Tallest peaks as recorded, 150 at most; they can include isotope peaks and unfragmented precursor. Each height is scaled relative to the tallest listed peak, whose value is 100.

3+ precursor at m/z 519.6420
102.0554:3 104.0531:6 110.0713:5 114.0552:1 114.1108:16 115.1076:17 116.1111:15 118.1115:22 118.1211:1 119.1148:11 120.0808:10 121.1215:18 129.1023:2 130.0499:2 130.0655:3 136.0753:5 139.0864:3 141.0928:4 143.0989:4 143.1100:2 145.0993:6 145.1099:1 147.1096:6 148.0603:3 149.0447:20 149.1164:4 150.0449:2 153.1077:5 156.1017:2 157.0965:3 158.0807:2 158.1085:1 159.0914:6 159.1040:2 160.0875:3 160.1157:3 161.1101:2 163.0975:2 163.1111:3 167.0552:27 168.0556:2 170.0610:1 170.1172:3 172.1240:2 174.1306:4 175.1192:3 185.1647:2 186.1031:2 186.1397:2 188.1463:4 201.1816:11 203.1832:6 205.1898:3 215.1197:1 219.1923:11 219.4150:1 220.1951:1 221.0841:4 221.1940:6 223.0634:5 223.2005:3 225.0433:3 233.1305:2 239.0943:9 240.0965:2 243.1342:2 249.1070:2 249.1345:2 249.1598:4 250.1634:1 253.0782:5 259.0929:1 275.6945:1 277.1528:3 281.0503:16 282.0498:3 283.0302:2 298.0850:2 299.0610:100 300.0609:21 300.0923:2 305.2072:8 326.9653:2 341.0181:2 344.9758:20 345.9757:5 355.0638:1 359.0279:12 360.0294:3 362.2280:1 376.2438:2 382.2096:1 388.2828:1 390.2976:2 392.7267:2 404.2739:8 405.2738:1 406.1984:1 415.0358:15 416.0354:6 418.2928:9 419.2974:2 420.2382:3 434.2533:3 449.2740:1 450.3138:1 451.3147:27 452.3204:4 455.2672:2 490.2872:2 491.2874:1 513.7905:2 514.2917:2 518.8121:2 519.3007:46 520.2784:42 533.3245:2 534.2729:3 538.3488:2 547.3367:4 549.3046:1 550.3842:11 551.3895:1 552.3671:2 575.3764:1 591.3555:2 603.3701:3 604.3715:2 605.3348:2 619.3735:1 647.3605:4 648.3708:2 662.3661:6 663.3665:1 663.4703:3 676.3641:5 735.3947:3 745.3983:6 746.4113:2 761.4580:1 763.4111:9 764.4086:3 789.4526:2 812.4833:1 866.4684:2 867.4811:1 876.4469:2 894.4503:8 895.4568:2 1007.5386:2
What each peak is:
m/z 451.3147: y1
m/z 550.3842: y2
m/z 275.6945: y2++
m/z 663.4703: y3
m/z 418.2928: b1
m/z 547.3367: b2
m/z 662.3661: b3
m/z 763.4111: b4
m/z 894.4503: b5
m/z 1007.5386: b6
m/z 745.3983: b4-H2O
m/z 876.4469: b5-H2O
m/z 390.2976: a1
m/z 102.0554: immonium E
m/z 104.0531: immonium M
m/z 114.1108: reporter
m/z 115.1076: reporter
m/z 116.1111: reporter
m/z 118.1115: reporter
m/z 118.1211: reporter
m/z 119.1148: reporter
m/z 121.1215: reporter
m/z 419.2974: b1 M+1
m/z 452.3204: y1 M+1
m/z 551.3895: y2 M+1
m/z 663.3665: b3 M+1
m/z 764.4086: b4 M+1
m/z 895.4568: b5 M+1
Proposed peptides:
- (+304.21)-LEDTMLVK(+304.21) | 0.99
Molecular formula: C55[13C]14H121N15[15N]2O20S
Protein match: T-complex protein 1 subunit epsilon (C7M84_020923, A0A3R7P4W6)
Location: 219-226
Order not fixed by the main ion series: none

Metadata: The sample analysed here came from Penaeus vannamei. The sample: material: hepatopancreas; treatment: white spot syndrome virus infection; time: 12 h post infection. Digestion: trypsin. Spectra from Q Exactive HF.